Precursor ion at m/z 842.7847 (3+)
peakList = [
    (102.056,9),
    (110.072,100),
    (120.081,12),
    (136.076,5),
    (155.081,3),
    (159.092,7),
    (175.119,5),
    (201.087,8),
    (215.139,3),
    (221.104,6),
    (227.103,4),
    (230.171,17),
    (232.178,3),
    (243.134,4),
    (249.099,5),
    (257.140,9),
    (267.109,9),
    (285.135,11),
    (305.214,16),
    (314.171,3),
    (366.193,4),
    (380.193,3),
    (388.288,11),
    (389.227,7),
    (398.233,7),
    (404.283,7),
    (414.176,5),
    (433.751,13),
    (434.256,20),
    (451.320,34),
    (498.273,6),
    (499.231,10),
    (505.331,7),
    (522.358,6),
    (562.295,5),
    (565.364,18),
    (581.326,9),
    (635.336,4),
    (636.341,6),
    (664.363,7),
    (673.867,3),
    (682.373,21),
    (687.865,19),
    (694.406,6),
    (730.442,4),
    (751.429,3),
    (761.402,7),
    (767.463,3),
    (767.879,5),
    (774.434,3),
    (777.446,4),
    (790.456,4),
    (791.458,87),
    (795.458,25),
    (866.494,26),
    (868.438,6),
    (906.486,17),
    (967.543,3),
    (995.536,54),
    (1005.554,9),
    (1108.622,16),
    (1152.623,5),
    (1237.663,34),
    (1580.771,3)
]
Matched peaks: 451.320 -> y1, 565.364 -> y2, 694.406 -> y3, 791.458 -> y4, 906.486 -> y5, 1005.554 -> y6, 1152.623 -> y7, 434.256 -> b1, 581.326 -> b2, 682.373 -> b3, 795.458 -> b4, 866.494 -> b5, 995.536 -> b6, 1108.622 -> b7, 1237.663 -> b8, 687.865 -> b9(2+), 761.402 -> b10(2+), 774.434 -> y4-17, 636.341 -> y8-18(2+), 664.363 -> b3-18, 777.446 -> b4-18, 767.463 -> a4, 967.543 -> a6, 201.087 -> int AE, 215.139 -> int TL, 227.103 -> int PE, 243.134 -> int EI, 249.099 -> int EH-18, 257.140 -> int HF-28, 267.109 -> int EH, 285.135 -> int HF, 314.171 -> int LAE, 380.193 -> int IEH, 414.176 -> int EHF, 499.231 -> int HFVD, 102.056 -> E immonium, 110.072 -> H immonium, 120.081 -> F immonium, 305.214 -> cleaved tag
Candidate: (tmtpro)-EFTLAEIEHFVDPENK(tmtpro) (99%)
Molecular formula: C103[13C]14H178N22[15N]4O35
Explained intensity: 81%
Bonds covered: 15 of 15
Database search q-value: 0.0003
Neutral mass: 2525.332 Da

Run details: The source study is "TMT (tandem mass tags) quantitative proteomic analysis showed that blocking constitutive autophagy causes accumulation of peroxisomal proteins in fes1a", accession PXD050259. The biological material was derived from Arabidopsis thaliana. Conditions of this sample: material: seedlings; medium: MS solid medium. Proteolysis was carried out with trypsin. Instrument: Q Exactive HF (fragmentation by HCD).